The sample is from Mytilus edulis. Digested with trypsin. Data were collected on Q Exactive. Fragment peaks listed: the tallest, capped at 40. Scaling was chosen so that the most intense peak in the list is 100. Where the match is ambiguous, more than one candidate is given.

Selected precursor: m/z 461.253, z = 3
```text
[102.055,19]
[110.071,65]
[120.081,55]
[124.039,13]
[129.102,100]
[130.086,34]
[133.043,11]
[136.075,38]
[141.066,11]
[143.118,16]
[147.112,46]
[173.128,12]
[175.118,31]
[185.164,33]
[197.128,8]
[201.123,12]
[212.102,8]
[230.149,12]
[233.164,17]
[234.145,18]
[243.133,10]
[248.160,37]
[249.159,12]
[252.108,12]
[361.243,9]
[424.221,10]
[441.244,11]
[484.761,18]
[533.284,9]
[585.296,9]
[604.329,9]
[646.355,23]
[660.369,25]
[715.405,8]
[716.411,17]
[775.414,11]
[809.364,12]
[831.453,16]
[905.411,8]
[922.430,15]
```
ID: VLSNHNLNEITK
How sure: almost certain
Explained intensity: 49%
Bonds covered: 7 of 11
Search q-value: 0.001
Protein match: AP-1 complex subunit gamma (MEDL_22521, A0A8S3RJH4)
Measured neutral mass: 1380.737 Da
Order not fixed by the main ion series: V1-L2, S3-N4, N6-L7, N8-E9
Peak identities: 102.06 immonium E; 110.07 immonium H; 129.10 y(1)-H2O; 130.09 y(1)-NH3; 147.11 y(1); 185.16 a(2); 230.15 y(2)-H2O; 248.16 y(2); 361.24 y(3); 484.76 y(8)++; 533.28 b(5)-H2O; 585.30 y(10)++; 604.33 y(5); 831.45 y(7)